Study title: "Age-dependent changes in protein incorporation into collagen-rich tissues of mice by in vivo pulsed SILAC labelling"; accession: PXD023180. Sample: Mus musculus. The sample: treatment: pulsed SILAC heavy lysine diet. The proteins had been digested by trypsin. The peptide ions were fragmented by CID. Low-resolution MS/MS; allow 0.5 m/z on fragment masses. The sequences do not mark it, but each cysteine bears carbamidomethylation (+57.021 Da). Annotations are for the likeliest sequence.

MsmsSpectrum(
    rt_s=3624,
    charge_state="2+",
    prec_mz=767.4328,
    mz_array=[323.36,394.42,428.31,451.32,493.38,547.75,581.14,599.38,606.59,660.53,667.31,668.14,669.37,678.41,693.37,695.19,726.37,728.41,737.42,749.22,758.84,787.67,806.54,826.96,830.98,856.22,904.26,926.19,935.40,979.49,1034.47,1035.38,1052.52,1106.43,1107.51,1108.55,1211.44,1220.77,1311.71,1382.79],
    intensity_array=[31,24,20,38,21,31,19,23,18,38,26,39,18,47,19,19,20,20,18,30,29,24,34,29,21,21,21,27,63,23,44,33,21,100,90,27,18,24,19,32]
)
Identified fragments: y3 323.36; y4 451.32; b6 599.38; y6-H2O 660.53; y12++ 667.31; y6 678.41; b7 728.41; y7 806.54; b8 856.22; y8 935.40; y9 1034.47; y9 13C 1035.38; b11 1211.44; y11 1220.77
What it could be:
  SLLGEVEQNLQVAK(+6)	confident
Error: +0.3 ppm | Cleavages seen: 8 of 13 | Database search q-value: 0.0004 | Precursor neutral mass: 1532.851 Da | Stretches of unproven order: S1-L2, G4-E5, N9-L10, V12-K14